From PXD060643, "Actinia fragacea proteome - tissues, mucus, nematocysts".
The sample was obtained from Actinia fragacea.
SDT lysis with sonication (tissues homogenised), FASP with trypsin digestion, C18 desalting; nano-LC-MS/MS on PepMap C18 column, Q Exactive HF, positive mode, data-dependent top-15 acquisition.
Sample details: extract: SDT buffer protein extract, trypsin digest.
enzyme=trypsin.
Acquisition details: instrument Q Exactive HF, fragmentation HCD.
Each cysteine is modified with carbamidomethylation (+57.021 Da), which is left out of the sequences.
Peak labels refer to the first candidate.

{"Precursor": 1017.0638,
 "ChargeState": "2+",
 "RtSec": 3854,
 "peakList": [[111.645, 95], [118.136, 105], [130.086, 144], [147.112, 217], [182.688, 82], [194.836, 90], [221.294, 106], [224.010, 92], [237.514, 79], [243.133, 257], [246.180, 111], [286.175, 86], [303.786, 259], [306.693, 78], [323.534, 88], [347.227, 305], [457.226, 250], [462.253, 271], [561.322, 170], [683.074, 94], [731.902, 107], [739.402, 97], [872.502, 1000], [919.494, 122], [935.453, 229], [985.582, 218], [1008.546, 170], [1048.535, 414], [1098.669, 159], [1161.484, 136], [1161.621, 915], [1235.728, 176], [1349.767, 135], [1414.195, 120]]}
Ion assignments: 872.502 -> y8 | 1161.621 -> b10 | 1048.535 -> b9 | 347.227 -> y3 | 462.253 -> y4 | 243.133 -> b2 | 457.226 -> b4 | 935.453 -> b8 | 985.582 -> y9 | 147.112 -> y1 | 1235.728 -> y11 | 1008.546 -> p-NH3^2+ | 561.322 -> y5 | 1098.669 -> y10 | 130.086 -> y1-NH3 | 1349.767 -> y12 | 246.180 -> y2
Call: IEVDVQNHLIPTLVDTVK (confident, 99%)
Mods: none
Theoretical neutral mass: 2032.1205 Da
Precursor mass error: -3.6 ppm
Matched intensity: 74%
Cleavages seen: 12 of 17
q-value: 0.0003
Neutral mass: 2032.113 Da